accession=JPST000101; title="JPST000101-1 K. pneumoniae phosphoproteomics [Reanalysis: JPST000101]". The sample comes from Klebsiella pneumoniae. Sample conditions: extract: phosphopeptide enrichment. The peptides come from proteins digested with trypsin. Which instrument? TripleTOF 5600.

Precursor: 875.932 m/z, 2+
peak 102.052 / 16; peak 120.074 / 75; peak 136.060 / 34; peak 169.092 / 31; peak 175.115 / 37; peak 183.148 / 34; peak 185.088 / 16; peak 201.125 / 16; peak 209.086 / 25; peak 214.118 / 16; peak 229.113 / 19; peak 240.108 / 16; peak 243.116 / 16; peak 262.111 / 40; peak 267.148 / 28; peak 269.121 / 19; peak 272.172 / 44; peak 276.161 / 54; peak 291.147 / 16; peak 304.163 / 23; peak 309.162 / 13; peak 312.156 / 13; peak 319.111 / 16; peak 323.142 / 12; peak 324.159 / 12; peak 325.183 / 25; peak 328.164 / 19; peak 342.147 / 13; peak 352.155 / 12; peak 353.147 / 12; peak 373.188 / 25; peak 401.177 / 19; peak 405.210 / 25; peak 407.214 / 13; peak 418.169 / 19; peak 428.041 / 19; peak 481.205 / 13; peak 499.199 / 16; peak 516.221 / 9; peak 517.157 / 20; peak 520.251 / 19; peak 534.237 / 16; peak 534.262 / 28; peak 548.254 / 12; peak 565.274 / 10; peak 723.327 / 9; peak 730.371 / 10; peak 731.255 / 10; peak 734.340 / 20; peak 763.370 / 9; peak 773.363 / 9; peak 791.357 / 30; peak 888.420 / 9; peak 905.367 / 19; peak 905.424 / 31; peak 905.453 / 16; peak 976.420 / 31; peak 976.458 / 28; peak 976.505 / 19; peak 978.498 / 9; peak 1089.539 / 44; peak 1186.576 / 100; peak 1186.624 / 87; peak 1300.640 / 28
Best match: VGFFNPIANGAEEETR
Match confidence: firm, 99%
Molecular formula: C77H115N21O26; Protein: Small ribosomal subunit protein bS16 (rpsP, A6TCL7); Taxon: Klebsiella pneumoniae; Precursor neutral mass: 1749.849 Da; Residues the ladder does not order: V1-F3, F4-N5, P6-I7, A8-N9, A11-E12, T15-R16
Marked peaks:
peak 102.052 / 16 "?"; peak 120.074 / 75 "?"; peak 136.060 / 34 "?"; peak 169.092 / 31 "?"; peak 175.115 / 37 "?"; peak 183.148 / 34 "?"; peak 185.088 / 16 "?"; peak 201.125 / 16 "?"; peak 209.086 / 25 "?"; peak 214.118 / 16 "?"; peak 229.113 / 19 "?"; peak 240.108 / 16 "?"; peak 243.116 / 16 "?"; peak 262.111 / 40 "?"; peak 267.148 / 28 "?"; peak 269.121 / 19 "?"; peak 272.172 / 44 "?"; peak 276.161 / 54 "y2"; peak 291.147 / 16 "?"; peak 304.163 / 23 "b3"; peak 309.162 / 13 "?"; peak 312.156 / 13 "?"; peak 319.111 / 16 "?"; peak 323.142 / 12 "?"; peak 324.159 / 12 "?"; peak 325.183 / 25 "?"; peak 328.164 / 19 "?"; peak 342.147 / 13 "?"; peak 352.155 / 12 "?"; peak 353.147 / 12 "?"; peak 373.188 / 25 "?"; peak 401.177 / 19 "?"; peak 405.210 / 25 "y3"; peak 407.214 / 13 "?"; peak 418.169 / 19 "?"; peak 428.041 / 19 "?"; peak 481.205 / 13 "?"; peak 499.199 / 16 "?"; peak 516.221 / 9 "?"; peak 517.157 / 20 "?"; peak 520.251 / 19 "?"; peak 534.237 / 16 "?"; peak 534.262 / 28 "y4"; peak 548.254 / 12 "b5-NH3"; peak 565.274 / 10 "b5"; peak 723.327 / 9 "?"; peak 730.371 / 10 "?"; peak 731.255 / 10 "?"; peak 734.340 / 20 "y6"; peak 763.370 / 9 "?"; peak 773.363 / 9 "?"; peak 791.357 / 30 "y7"; peak 888.420 / 9 "?"; peak 905.367 / 19 "?"; peak 905.424 / 31 "?"; peak 905.453 / 16 "?"; peak 976.420 / 31 "y9"; peak 976.458 / 28 "?"; peak 976.505 / 19 "?"; peak 978.498 / 9 "?"; peak 1089.539 / 44 "?"; peak 1186.576 / 100 "y11"; peak 1186.624 / 87 "?"; peak 1300.640 / 28 "?"